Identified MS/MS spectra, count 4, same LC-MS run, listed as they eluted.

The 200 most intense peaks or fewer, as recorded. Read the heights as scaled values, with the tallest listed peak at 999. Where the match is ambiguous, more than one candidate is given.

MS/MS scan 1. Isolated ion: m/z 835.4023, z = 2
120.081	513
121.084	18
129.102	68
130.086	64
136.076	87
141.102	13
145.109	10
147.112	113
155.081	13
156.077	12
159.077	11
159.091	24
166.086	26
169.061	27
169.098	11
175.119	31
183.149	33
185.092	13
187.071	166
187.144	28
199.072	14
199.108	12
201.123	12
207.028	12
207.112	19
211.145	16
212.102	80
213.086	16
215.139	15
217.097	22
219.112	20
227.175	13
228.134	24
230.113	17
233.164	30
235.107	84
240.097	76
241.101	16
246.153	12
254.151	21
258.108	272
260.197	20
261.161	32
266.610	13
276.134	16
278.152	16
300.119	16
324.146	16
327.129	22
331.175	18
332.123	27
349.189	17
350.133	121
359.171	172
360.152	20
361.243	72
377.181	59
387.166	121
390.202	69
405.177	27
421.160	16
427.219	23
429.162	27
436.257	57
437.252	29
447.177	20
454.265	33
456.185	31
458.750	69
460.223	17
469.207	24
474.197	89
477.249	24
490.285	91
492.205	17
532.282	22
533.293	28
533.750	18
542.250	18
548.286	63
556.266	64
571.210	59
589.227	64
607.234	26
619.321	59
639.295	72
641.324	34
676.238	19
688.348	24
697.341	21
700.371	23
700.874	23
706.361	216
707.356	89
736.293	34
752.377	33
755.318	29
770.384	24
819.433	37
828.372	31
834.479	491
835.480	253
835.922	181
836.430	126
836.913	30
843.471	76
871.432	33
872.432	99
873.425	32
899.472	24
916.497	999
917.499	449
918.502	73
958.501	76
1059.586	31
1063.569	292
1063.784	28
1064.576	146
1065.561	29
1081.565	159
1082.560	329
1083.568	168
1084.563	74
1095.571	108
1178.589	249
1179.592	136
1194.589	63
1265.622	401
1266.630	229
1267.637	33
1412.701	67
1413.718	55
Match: EGAFSN[Deamidated]FPISEETIK
Probability correct: 99%
Competing matches: none found
Molecular formula: C75H112N16O27
Theoretical neutral mass: 1668.7883 Da
Error: +1.1 ppm
Neutral mass: 1668.790 Da
What each peak is: imm(F) 120.081, imm(F) isotope 121.084, y1-H2O 129.102, y1-NH3 130.086, y1 147.112, a2 159.077, b2-H2O 169.061, internal-PI-CO 183.149, b2 187.071, internal-TI-CO 187.144, internal-IS 201.123, internal-FS-CO 207.112, internal-PI 211.145, internal-TI 215.139, internal-FS-H2O 217.097, internal-AF 219.112, a3 230.113, internal-FS 235.107, b3-H2O 240.097, b3-H2O isotope 241.101, b3 258.108, y2 260.197, internal-GAF 276.134, internal-FSN[Deamidated]-H2O 332.123, internal-FSN[Deamidated] 350.133, internal-N[Deamidated]FP 360.152, y3 361.243, a4 377.181, b4-H2O 387.166, b4 405.177, internal-PISE 427.219, y8++ 458.750, b5-H2O 474.197, y4 490.285, b5 492.205, y9++ 532.282, b6-H2O 589.227, b6 607.234, y5 619.321, y6-H2O 688.348, y6 706.361, b7-H2O 736.293, y8-NH3 899.472, y8 916.497, y8 isotope 917.499, y8 2nd isotope 918.502, y9 1063.569, y9 isotope 1064.576, y10 1178.589, y10 isotope 1179.592, y11 1265.622, y11 isotope 1266.630, y11 2nd isotope 1267.637, y12 1412.701

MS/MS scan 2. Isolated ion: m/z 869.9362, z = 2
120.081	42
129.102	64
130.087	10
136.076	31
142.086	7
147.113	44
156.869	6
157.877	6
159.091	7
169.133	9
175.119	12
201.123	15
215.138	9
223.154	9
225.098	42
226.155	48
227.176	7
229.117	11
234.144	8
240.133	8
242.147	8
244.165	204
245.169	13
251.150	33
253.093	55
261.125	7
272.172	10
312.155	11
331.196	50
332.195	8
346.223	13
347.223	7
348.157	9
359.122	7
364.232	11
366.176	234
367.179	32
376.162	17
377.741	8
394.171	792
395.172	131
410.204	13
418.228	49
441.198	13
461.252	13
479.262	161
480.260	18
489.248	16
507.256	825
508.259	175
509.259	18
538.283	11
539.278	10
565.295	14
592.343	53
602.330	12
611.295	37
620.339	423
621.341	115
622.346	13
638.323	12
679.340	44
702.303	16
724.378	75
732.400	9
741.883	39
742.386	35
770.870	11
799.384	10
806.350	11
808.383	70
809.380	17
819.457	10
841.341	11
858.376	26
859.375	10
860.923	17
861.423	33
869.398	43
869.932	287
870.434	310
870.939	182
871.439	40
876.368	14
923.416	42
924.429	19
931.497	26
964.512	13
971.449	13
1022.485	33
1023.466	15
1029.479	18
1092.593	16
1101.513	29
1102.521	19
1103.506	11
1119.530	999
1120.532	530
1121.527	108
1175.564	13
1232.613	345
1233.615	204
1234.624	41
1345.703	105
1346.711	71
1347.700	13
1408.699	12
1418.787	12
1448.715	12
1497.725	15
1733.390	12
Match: [Acetyl]-VDHLLPVDENFSSPK
Probability correct: 99%
Competing matches: none found
Molecular formula: C78H119N19O26
Theoretical neutral mass: 1737.8574 Da
Error: +0.3 ppm
Organism: Homo sapiens
Neutral mass: 1737.858 Da
What each peak is: imm(F) 120.081, y1-H2O 129.102, y1-NH3 130.087, b1 142.086, y1 147.113, internal-HL-CO 223.154, internal-DH-CO 225.098, y2-H2O 226.155, internal-LL 227.176, a2 229.117, y2 244.165, y2 isotope 245.169, internal-HL 251.150, internal-DH 253.093, internal-PVD 312.155, y3 331.196, internal-DEN 359.122, internal-HLL 364.232, a3 366.176, a3 isotope 367.179, b3-H2O 376.162, b3 394.171, b3 isotope 395.172, y4 418.228, internal-PVDE 441.198, a4 479.262, b4-H2O 489.248, b4 507.256, b4 isotope 508.259, b4 2nd isotope 509.259, y5 565.295, a5 592.343, b5-H2O 602.330, b5 620.339, b5 isotope 621.341, b5 2nd isotope 622.346, y6 679.340, y13++ 741.883, y13++ isotope 742.386, y7 808.383, y7 isotope 809.380, precursor-H2O++ 860.923, precursor-NH3++ 861.423, precursor++ 869.932, precursor++ isotope 870.434, precursor++ 2nd isotope 870.939, precursor++ 3rd isotope 871.439, y8 923.416, b8 931.497, y9 1022.485, y10-H2O 1101.513, y10-H2O isotope 1102.521, y10 1119.530, y10 isotope 1120.532, y10 2nd isotope 1121.527, y11 1232.613, y11 isotope 1233.615, y11 2nd isotope 1234.624, y12 1345.703, y12 isotope 1346.711

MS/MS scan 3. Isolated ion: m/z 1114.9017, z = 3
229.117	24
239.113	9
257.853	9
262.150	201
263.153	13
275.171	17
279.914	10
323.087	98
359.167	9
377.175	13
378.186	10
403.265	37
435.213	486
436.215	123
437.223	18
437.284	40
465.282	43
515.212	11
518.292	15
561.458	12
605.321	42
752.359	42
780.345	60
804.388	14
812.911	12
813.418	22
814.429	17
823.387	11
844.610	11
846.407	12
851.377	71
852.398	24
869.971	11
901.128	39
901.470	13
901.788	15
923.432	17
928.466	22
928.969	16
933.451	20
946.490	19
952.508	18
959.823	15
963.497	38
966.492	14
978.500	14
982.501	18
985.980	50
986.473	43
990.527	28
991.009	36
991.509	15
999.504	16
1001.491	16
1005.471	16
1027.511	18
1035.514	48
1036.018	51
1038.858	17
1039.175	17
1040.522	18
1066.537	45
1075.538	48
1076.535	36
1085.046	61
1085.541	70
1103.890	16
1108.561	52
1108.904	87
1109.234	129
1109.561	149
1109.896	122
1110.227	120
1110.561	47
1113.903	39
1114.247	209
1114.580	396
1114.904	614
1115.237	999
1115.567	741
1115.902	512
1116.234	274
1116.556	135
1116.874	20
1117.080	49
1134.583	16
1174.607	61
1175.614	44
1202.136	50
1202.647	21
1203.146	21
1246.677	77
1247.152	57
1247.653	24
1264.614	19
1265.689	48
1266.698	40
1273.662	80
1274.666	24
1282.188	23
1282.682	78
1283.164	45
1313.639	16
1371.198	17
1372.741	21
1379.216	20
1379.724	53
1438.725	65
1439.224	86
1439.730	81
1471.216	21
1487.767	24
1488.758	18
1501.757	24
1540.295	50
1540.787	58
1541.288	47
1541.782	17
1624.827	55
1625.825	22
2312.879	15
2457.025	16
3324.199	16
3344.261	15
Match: DLIDEGHAATQLVNQLHDVVVENNLSDKQK
Probability correct: 99%
Competing matches: none found
Molecular formula: C142H232N42O51
Theoretical neutral mass: 3341.6852 Da
Error: -0.6 ppm
Organism: Homo sapiens
Neutral mass: 3341.683 Da
What each peak is: b2 229.117, y2 275.171, y3 403.265, y4 518.292, y5 605.321, a7 752.359, b7 780.345, y14++ 812.911, y14++ isotope 813.418, b17++ 928.466, b17++ isotope 928.969, y8 946.490, b18++ 985.980, b18++ isotope 986.473, b10-H2O 1005.471, b19++ 1035.514, b19++ isotope 1036.018, y28+++ 1038.858, y9 1075.538, y9 isotope 1076.535, b20++ 1085.046, b20++ isotope 1085.541, precursor+++ 1114.904, precursor+++ isotope 1115.237, precursor+++ 2nd isotope 1115.567, precursor+++ 3rd isotope 1115.902, b21++ 1134.583, y10 1174.607, y10 isotope 1175.614, y21-H2O++ 1202.136, y21-H2O++ isotope 1202.647, y21-H2O++ 2nd isotope 1203.146, b12 1264.614, y11 1273.662, y11 isotope 1274.666, y23++ 1282.188, y12 1372.741, y25++ 1379.216, y25++ isotope 1379.724, y13 1487.767, y13 isotope 1488.758, y14 1624.827, y14 isotope 1625.825

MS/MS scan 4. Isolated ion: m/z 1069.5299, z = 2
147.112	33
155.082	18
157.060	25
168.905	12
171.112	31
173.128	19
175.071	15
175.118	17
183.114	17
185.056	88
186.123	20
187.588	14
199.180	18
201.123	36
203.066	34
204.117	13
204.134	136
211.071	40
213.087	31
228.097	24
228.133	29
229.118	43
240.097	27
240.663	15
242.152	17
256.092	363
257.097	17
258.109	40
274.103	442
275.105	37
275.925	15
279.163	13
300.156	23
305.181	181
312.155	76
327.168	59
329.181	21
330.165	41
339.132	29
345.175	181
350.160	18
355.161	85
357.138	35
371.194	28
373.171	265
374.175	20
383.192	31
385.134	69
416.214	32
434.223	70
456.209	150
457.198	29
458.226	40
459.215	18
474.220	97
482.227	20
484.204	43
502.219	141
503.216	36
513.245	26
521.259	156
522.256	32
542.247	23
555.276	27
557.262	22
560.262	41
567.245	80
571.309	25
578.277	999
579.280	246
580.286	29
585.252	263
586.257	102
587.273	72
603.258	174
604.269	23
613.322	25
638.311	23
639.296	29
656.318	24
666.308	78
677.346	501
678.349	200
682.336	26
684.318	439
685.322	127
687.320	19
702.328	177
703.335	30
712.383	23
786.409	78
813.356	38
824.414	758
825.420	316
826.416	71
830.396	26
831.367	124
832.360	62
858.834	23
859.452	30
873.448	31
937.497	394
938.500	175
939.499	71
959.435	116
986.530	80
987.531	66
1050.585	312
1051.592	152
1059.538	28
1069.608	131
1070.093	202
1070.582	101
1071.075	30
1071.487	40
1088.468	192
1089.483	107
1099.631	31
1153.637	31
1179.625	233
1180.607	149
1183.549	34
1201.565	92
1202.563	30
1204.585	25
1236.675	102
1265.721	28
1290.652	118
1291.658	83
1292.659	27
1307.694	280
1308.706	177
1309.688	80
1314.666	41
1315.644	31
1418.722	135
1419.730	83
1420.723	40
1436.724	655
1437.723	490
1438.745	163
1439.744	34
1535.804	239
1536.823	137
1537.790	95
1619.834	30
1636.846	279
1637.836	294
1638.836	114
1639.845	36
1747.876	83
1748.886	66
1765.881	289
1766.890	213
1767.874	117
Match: N[Deamidated]SAVETVEQELLFVGSETGK
Probability correct: 99%
Competing matches: none found
Molecular formula: C92H148N22O36
Theoretical neutral mass: 2137.0427 Da
Error: +1.2 ppm
Organism: Homo sapiens
Neutral mass: 2137.045 Da
What each peak is: y1 147.112, internal-AV 171.112, a2 175.071, b2-H2O 185.056, y2-H2O 186.123, b2 203.066, y2 204.134, internal-VE 229.118, internal-EQ-H2O 240.097, b3-H2O 256.092, b3-H2O isotope 257.097, internal-EQ 258.109, b3 274.103, b3 isotope 275.105, internal-AVE 300.156, y3 305.181, internal-VET-H2O 312.155, internal-VET 330.165, a4 345.175, b4-H2O 355.161, internal-QEL 371.194, b4 373.171, b4 isotope 374.175, y4-H2O 416.214, y4 434.223, a5 474.220, b5-H2O 484.204, b5 502.219, y5 521.259, y6-H2O 560.262, y6 578.277, y6 isotope 579.280, y6 2nd isotope 580.286, b6-H2O 585.252, b6-H2O isotope 586.257, b6 603.258, y7 677.346, y7 isotope 678.349, b7-H2O 684.318, b7-H2O isotope 685.322, b7 702.328, b7 isotope 703.335, b8-H2O 813.356, y8 824.414, y8 isotope 825.420, b8 831.367, y9 937.497, y9 isotope 938.500, y9 2nd isotope 939.499, b9 959.435, y10 1050.585, y10 isotope 1051.592, b10 1088.468, y11 1179.625, b11-H2O 1183.549, b11 1201.565, b11 isotope 1202.563, y12-NH3 1290.652, y12-NH3 isotope 1291.658, y12-NH3 2nd isotope 1292.659, y12 1307.694, y12 isotope 1308.706, y13-H2O 1418.722, y13-H2O isotope 1419.730, y13-H2O 2nd isotope 1420.723, y13 1436.724, y13 isotope 1437.723, y14 1535.804, y15 1636.846, y15 isotope 1637.836, y15 2nd isotope 1638.836, y15 3rd isotope 1639.845, y16-H2O 1747.876, y16-H2O isotope 1748.886, y16 1765.881, y16 isotope 1766.890
Probable second peptide in the scan: SLQELFLAHILSPWGAEVK [z=2] - b2 201.123, b3 329.181, b4 458.226, b5 571.309, y7 786.409, y8 873.448, y9 986.530, y11 1236.675, b11 1265.721

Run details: Biological source: Homo sapiens. Sample details: method: label-free. The proteins underwent trypsin digestion. Method used for fragmentation: HCD.